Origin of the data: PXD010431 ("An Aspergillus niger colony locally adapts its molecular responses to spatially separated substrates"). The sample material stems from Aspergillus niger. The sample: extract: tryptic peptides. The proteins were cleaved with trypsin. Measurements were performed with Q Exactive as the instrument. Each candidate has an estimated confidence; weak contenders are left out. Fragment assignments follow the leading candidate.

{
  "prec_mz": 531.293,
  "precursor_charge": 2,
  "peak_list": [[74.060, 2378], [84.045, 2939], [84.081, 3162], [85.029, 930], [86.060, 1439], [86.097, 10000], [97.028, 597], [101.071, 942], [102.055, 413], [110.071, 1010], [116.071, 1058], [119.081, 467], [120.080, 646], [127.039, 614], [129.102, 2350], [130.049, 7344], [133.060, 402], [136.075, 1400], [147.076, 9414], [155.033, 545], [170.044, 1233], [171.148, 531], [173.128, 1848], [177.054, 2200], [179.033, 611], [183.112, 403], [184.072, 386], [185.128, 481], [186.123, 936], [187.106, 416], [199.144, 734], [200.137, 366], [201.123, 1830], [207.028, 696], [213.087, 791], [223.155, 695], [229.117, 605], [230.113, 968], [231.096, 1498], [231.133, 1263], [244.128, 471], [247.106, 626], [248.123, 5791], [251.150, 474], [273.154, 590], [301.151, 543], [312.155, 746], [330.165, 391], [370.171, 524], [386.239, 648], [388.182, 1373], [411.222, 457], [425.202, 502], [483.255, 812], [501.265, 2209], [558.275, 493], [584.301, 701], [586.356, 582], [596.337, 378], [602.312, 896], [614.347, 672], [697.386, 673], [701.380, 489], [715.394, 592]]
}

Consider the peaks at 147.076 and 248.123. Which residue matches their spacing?
The residue matching the gap of 101.047 is threonine (T), residue mass 101.048.

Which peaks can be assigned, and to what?
147.076 is y1; 248.123 is y2; 201.123 is b2; 386.239 is b4; 501.265 is b5; 614.347 is b6; 715.394 is b7; 130.049 is y1-NH3; 230.113 is y2-H2O; 231.096 is y2-NH3; 330.165 is y3-NH3; 183.112 is b2-H2O; 483.255 is b5-H2O; 596.337 is b6-H2O; 697.386 is b7-H2O; 173.128 is a2; 586.356 is a6; 186.123 is internal GK; 229.117 is internal DI; 244.128 is internal KD; 273.154 is internal SGK; 301.151 is internal GKD; 388.182 is internal SGKD; 74.060 is imm. T; 84.045 is imm. Q-NH3; 84.081 is imm. K-NH3; 86.097 is imm. L/I; 101.071 is imm. Q

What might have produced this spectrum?
ISGKDITVTQ, 99%